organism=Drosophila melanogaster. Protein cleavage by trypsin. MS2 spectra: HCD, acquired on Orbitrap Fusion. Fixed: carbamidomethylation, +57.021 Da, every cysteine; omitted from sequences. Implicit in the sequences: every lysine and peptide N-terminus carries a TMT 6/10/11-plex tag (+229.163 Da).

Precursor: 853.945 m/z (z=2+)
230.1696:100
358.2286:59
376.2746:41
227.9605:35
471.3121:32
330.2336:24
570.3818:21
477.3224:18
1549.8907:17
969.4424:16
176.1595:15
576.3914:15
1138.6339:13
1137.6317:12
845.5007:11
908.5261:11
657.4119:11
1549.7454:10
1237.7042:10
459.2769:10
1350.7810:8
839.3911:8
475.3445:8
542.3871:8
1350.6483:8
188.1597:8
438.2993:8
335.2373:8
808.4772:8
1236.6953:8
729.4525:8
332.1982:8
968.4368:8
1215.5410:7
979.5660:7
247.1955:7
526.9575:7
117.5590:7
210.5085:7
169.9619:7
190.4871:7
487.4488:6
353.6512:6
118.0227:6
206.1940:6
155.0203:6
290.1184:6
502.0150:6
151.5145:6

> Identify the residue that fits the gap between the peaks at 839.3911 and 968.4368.
Observed 129.0457, residue mass 129.0426, matched to glutamate (E).

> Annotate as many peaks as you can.
y1: 376.2746
y2: 475.3445
y3: 576.3914
b1: 358.2286
b2: 459.2769
b5: 839.3911
b6: 968.4368
a1: 330.2336
tag ion: 230.1696

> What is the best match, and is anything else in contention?
QTCGYEYTVK
Assignment confidence: 99%
Competing matches: -

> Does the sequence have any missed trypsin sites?
No missed sites.

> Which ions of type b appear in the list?
b1, b2, b5 and b6.

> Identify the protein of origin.
Cullin homolog 1 (Cul1, Q24311), residues 493 to 502; number of other genes with the same peptide: 1.